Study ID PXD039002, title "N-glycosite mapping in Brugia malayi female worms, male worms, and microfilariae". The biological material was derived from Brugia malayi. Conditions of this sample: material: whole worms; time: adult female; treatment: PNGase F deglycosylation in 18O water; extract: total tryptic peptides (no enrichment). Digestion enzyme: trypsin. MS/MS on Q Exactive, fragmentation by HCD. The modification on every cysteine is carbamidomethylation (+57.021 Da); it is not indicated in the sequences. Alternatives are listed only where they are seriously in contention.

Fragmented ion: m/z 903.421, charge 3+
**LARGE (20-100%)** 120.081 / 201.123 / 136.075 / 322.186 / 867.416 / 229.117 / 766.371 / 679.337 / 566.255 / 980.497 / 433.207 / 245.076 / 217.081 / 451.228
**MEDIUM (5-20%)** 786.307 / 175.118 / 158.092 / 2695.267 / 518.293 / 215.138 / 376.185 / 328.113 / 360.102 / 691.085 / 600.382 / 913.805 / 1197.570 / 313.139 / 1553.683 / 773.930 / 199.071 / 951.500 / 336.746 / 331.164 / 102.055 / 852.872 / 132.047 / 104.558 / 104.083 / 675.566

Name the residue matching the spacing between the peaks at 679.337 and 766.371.
The match is serine (S): gap 87.034, residue mass 87.032.

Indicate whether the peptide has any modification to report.
Nope.

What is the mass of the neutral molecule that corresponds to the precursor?
(m/z − 1.00728) × 3 = 2707.241 Da.

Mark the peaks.
102.055 immonium E | 120.081 immonium F | 136.075 immonium Y | 158.092 y1-NH3 | 175.118 y1 | 199.071 SE-H2O internal | 201.123 a2 | 215.138 TL internal | 217.081 SE internal | 229.117 b2 | 245.076 DE internal | 322.186 y2 | 331.164 y5-H2O 2+ | 360.102 DED internal | 376.185 b3 | 433.207 b4 | 451.228 y3 | 566.255 y4 | 679.337 y5 | 766.371 y6 | 867.416 y7 | 980.497 y8

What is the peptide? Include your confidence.
DLFGIDEDETLTYSELTSLDEFR
Estimated probability: 0.99

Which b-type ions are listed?
b2, b3 and b4.

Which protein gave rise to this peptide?
BMA-EIF-3.J (Bma-eif-3.J, A0A0H5SIV7), residues 86 to 108.

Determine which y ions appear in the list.
y1, y2, y3, y4, y5, y6, y7 and y8.